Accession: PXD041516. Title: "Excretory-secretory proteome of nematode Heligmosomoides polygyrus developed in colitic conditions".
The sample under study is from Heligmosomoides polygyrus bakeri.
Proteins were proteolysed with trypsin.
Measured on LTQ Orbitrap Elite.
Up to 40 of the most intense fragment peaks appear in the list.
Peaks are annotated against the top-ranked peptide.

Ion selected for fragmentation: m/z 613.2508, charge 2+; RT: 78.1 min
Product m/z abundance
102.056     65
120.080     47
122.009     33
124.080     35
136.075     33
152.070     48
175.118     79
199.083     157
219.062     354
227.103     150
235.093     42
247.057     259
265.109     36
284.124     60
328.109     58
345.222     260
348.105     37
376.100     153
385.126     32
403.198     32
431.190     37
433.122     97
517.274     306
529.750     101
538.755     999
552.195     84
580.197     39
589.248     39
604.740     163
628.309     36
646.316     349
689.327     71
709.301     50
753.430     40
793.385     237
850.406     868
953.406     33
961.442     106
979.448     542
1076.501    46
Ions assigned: 175.118 -> y1, 345.222 -> y3, 517.274 -> y5, 646.316 -> y6, 793.385 -> y7, 850.406 -> y8, 979.448 -> y9, 1076.501 -> y10, 538.755 -> y10++, 247.057 -> b2, 376.100 -> b3, 433.122 -> b4, 628.309 -> y6-H2O, 961.442 -> y9-H2O, 529.750 -> y10-H2O++, 122.009 -> a1, 219.062 -> a2, 348.105 -> a3, 604.740 -> parent-NH3++, 227.103 -> int PE, 284.124 -> int PEG, 431.190 -> int PEGF, 102.056 -> immonium E, 120.080 -> immonium F
Putative IDs:
1. C[Methylthio]PEGFEGDGIR - very high, 99%
PTMs: methylthio (MMTS) blocking on C1; Chemical formula: C50H76N14O18S2; Calculated monoisotopic mass: 1224.4903 Da; Bonds covered: 8 of 10; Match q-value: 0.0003; Protein match: EGF-like domain-containing protein (HPBE_LOCUS13416, A0A183FXV5); Position in protein: 216-226; Species: Heligmosomoides polygyrus; Observed mass: 1224.487 Da; Order taken from the database: G7-D8, G9-I10